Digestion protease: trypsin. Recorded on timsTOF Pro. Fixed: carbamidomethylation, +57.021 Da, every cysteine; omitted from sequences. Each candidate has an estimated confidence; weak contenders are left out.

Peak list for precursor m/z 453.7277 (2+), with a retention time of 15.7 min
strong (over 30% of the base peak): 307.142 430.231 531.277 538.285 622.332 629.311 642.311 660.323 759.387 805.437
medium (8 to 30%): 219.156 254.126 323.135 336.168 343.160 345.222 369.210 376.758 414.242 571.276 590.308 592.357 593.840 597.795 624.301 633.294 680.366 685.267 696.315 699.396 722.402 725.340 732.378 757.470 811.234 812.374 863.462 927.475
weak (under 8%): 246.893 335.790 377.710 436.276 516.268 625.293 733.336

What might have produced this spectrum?
FVETPEGK - 98%

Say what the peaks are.
430.23 is y(4); 531.28 is y(5); 660.32 is y(6); 759.39 is y(7); 642.31 is y(6)-18

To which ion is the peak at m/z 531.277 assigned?
What appears at m/z 531.277 is y(5), namely the last 5 residues (TPEGK), charge 1+.